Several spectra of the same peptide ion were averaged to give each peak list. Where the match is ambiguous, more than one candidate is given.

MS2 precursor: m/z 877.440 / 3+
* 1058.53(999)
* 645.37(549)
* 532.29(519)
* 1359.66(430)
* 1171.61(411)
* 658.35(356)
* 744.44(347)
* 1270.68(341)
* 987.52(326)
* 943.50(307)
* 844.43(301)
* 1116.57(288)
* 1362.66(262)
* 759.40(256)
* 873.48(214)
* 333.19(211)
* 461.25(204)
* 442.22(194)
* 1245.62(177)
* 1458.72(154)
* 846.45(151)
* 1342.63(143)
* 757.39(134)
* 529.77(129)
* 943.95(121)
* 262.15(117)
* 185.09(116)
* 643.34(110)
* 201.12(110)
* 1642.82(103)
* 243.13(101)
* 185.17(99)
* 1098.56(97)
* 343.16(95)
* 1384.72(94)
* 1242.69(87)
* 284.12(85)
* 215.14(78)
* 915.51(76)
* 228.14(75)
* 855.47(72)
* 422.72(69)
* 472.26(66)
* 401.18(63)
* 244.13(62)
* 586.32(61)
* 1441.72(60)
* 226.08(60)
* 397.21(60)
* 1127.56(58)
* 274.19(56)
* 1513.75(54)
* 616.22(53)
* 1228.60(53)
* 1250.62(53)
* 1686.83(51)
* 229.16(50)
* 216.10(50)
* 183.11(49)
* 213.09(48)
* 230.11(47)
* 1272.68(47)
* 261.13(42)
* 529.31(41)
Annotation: y2 = 262.15, y3 = 333.19, y4 = 461.25, y5 = 532.29, y6 = 645.37, y7 = 744.44, y8 = 873.48, y9 = 987.52, y10 = 1116.57, y11 = 1245.62, b5 = 529.31, b6 = 658.35, b7 = 844.43, b7²⁺ = 422.72, b8 = 943.50, b8²⁺ = 472.26, b9 = 1058.53, b9²⁺ = 529.77, b10 = 1171.61, b10²⁺ = 586.32, b11 = 1270.68, b22²⁺ = 1228.60, y8-H2O = 855.47, y10-H2O = 1098.56, y12-H2O = 1342.63, a8 = 915.51, a11 = 1242.69, int(NEV) = 343.16, int(WVD) = 401.18
Proposed peptide: RLASTEWVDIVN[Deamidated]EENEVIAQASR
Assignment confidence: almost certain, 98%
Mods: deamidation on N12
Formula: C112H180N32O41
Calculated mass: 2629.2984 Da
Order not shown by the fragments: R1-T5

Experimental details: Organism(s): Escherichia coli. Spectra were acquired by HCD fragmentation.